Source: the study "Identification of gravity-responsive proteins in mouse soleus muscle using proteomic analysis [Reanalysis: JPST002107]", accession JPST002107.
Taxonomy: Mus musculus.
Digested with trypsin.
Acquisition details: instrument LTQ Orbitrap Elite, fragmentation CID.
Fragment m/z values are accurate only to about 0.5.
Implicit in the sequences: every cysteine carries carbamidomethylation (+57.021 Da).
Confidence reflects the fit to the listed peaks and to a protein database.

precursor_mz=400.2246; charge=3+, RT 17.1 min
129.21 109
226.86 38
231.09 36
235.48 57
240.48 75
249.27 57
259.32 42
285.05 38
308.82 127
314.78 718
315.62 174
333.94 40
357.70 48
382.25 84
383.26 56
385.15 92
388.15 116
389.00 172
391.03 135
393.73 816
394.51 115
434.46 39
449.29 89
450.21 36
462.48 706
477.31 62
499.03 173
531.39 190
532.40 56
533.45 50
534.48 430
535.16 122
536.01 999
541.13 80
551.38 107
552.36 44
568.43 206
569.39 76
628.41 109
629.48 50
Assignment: KFHPRPNFR
Conf.: 80%
Other possibilities: QLSTLSRHEK [15%]
The evidence is split between these peptides.
Neutral mass: 1197.652 Da
Explained peaks (first sequence): 308.82 (y7 3+) | 333.94 (b5 2+) | 382.25 (b6 2+) | 393.73 (y6 2+) | 462.48 (y7 2+) | 536.01 (y8 2+)